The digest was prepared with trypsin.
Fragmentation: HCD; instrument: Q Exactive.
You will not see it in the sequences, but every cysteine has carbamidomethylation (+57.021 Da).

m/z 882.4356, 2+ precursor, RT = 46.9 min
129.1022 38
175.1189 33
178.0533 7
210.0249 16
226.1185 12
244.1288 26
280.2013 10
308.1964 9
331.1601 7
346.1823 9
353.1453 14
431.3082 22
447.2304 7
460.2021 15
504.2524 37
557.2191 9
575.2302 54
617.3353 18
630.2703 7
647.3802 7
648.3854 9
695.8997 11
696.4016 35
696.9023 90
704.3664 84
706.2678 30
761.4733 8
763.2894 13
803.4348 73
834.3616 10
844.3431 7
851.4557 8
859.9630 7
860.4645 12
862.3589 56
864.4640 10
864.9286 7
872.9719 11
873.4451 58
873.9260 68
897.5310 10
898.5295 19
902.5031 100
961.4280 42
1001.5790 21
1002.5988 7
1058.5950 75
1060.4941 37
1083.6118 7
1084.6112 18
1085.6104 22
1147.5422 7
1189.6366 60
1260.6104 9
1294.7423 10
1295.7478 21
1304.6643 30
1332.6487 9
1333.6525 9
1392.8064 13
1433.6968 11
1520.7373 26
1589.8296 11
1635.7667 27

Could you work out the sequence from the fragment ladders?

Precursor neutral mass is 1762.857 Da (m/z 882.4356, charge state 2+).

Reading from the C-terminal end, the y series starts at water plus a proton (19.018):
y1 175.1189: +156.1011 = R
y3 346.1823: +171.0634 = a gap that could be G + N
y4 447.2304: +101.0481 = T
y5 504.2524: +57.0220 = G
y6 617.3353: +113.0829 = L/I
y7 704.3664: +87.0311 = S
y8 803.4348: +99.0684 = V
y9 902.5031: +99.0683 = V
y10 1001.5790: +99.0759 = V
y11 1058.5950: +57.0160 = G
y12 1189.6366: +131.0416 = M
y13 1304.6643: +115.0277 = D
y14 1433.6968: +129.0325 = E
y15 1520.7373: +87.0405 = S
y16 1635.7667: +115.0294 = D
From the final y ion to the full peptide (MH+): 128.10 = K

b-ion series, N-terminus onward, starting at 1.007 (a proton):
b2 244.1288: +243.1215 = a gap that could be D + K, or R + S
b3 331.1601: +87.0313 = S
b4 460.2021: +129.0420 = E
b5 575.2302: +115.0281 = D
b6 706.2678: +131.0376 = M
b7 763.2894: +57.0216 = G
b8 862.3589: +99.0695 = V
b9 961.4280: +99.0691 = V
b10 1060.4941: +99.0661 = V
b12 1260.6104: +200.1163 = a gap that could be L/I + S, or T + V

That gives KDSEDMGVVVSLGT[171.0634]R; these steps do not settle the rest. L = Leu or Ile.

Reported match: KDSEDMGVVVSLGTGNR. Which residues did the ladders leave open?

GN weighs 171.064, for the gap of 171.0634.
The whole peptide comes to 1762.852 Da, against 1762.857 measured.

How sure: secure, 99%
Fragment ions: y1+ at 175.1189, b2-H2O+ at 226.1185, b2+ at 244.1288, b3+ at 331.1601, y3+ at 346.1823, y4+ at 447.2304, b4+ at 460.2021, y5+ at 504.2524, b5-H2O+ at 557.2191, b5+ at 575.2302, y6+ at 617.3353, y7+ at 704.3664, b6+ at 706.2678, b7+ at 763.2894, y8+ at 803.4348, a8+ at 834.3616, b8-H2O+ at 844.3431, b8+ at 862.3589, parent-NH3++ at 873.9260, y9+ at 902.5031, b9+ at 961.4280, y10+ at 1001.5790, y11+ at 1058.5950, b10+ at 1060.4941, y12+ at 1189.6366, b12+ at 1260.6104, y13+ at 1304.6643, y14+ at 1433.6968, y15+ at 1520.7373, y16+ at 1635.7667